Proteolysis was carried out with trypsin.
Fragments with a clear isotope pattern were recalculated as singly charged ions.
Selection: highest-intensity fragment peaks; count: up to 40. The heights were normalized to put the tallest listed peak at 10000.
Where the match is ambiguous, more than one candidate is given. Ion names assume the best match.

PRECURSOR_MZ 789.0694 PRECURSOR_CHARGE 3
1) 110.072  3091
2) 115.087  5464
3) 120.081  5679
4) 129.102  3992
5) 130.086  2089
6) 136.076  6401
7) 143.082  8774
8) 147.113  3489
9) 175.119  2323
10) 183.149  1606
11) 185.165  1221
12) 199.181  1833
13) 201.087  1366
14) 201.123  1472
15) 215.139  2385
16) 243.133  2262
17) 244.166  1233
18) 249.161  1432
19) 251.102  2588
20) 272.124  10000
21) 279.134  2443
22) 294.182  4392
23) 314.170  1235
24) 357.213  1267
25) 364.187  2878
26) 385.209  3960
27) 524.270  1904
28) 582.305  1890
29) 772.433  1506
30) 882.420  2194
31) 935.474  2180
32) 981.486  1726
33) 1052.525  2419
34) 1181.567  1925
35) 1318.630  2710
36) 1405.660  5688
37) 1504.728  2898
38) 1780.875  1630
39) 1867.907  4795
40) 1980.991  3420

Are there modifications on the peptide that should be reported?
No, none to report.

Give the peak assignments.
147.113 y1, 294.182 y2, 524.270 y4, 882.420 y7, 981.486 y8, 1052.525 y9, 1181.567 y10, 1318.630 y11, 1405.660 y12, 1504.728 y13, 1780.875 y15, 1867.907 y16, 1980.991 y17, 143.082 b2, 272.124 b3, 385.209 b4, 129.102 y1-H2O, 130.086 y1-NH3, 115.087 a2, 357.213 a4, 201.087 internal AE, 201.123 internal IS, 215.139 internal EL-CO, 243.133 internal EL, 251.102 internal SY, 314.170 internal AEL, 364.187 internal ISY, 110.072 imm(H), 120.081 imm(F), 136.076 imm(Y)

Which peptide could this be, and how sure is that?
AAELISYLVSHEAVKDDTEFK (prob. 99%)